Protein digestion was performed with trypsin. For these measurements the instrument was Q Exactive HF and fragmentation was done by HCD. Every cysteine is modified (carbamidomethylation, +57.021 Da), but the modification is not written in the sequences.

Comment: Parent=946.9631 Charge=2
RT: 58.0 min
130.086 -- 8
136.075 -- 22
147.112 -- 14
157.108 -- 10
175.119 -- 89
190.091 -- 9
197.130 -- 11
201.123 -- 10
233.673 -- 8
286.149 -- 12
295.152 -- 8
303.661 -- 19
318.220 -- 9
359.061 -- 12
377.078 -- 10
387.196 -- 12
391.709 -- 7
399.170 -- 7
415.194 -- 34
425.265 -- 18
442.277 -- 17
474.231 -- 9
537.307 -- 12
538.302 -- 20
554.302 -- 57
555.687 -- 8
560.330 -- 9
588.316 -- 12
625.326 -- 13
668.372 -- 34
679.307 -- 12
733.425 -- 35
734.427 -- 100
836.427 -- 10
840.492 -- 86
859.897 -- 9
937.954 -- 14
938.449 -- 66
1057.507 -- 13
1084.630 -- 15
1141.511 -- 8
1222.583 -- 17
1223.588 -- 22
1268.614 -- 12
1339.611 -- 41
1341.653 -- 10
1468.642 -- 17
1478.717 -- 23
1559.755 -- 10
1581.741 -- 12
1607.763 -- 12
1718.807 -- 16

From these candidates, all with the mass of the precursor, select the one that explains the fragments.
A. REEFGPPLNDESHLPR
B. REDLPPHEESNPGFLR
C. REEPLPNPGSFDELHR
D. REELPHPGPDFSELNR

Best fit: C
In terms of matched b and y ions, the counts are 7 for A, 5 for B, 16 for C and 9 for D.

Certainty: 99%
Annotation: y1-H2O+ at 157.11, y1+ at 175.12, b2+ at 286.15, y2-NH3+ at 295.15, a3+ at 387.20, b3+ at 415.19, y3+ at 425.27, y4+ at 554.30, b5+ at 625.33, b7+ at 836.43, b15++ at 859.90, parent-H2O++ at 937.95, parent-NH3++ at 938.45, y9+ at 1057.51, y11+ at 1268.61, b12+ at 1339.61, b13+ at 1468.64, y13+ at 1478.72, b14+ at 1581.74, y14+ at 1607.76, b15+ at 1718.81